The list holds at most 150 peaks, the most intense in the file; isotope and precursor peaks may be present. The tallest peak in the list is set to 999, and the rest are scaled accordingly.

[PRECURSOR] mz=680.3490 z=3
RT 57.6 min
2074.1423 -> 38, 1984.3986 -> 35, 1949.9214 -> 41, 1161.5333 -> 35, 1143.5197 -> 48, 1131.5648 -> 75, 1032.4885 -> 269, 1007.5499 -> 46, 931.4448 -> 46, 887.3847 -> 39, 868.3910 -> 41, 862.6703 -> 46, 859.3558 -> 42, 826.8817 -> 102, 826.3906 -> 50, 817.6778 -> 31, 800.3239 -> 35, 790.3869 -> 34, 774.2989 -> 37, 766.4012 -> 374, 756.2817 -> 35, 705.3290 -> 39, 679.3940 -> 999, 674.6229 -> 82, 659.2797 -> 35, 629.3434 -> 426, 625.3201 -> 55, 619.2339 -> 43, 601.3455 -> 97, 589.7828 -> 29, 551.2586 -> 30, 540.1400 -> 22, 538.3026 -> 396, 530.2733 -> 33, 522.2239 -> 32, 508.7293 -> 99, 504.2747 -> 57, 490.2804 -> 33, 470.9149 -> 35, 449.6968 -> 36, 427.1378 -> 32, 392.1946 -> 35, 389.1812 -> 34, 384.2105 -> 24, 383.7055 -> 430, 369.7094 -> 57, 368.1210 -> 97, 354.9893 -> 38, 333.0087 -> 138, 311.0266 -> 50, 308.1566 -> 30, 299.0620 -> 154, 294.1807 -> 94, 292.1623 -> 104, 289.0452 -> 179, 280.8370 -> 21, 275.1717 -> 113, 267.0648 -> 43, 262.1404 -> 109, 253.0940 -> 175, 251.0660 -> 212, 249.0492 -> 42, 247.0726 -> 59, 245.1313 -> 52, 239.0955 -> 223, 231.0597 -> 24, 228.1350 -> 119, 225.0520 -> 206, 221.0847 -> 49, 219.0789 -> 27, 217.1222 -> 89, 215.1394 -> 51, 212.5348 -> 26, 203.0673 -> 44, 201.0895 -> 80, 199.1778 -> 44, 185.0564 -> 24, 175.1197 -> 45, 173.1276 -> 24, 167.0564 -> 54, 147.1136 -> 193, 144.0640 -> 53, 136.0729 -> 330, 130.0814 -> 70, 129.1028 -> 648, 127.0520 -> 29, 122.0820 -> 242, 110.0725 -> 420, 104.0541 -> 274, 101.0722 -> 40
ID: MREIVHIQGGQCGNQIGAK
How sure: 99%
Theoretical neutral mass: 2038.0200 Da | Error: +2.5 ppm | Explained intensity: 37% | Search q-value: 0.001 | Residues whose order the peaks leave open: M1-I4, I7-Q8, G9-Q11, C12-Q15, G17-A18
Peak labels: 101.0722 [imm(Q)], 104.0541 [imm(M)], 110.0725 [imm(H)], 129.1028 [y1-H2O], 147.1136 [y1], 275.1717 [y3], 383.7055 [b6++], 384.2105 [b6++ M+1], 504.2747 [b8++], 530.2733 [b4], 601.3455 [a5], 625.3201 [b11++], 629.3434 [b5], 766.4012 [b6], 790.3869 [y8], 826.3906 [b15++], 1007.5499 [b8], 1032.4885 [y11], 1143.5197 [y12-NH3]

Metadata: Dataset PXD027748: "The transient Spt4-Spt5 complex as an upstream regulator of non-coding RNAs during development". The sample is from Paramecium tetraurelia. The study examines the role of the Spt4-Spt5 elongation complex in germline non-coding transcription during meiosis in Paramecium tetraurelia. Cells expressing 3xFLAG-tagged Spt4mB or Spt5m, and control cells, were harvested at the start of the sexual cycle, and anti-FLAG pull-downs were analysed by mass spectrometry to identify interacting proteins. Proteolytic enzyme: trypsin. Spectrometer: Q Exactive.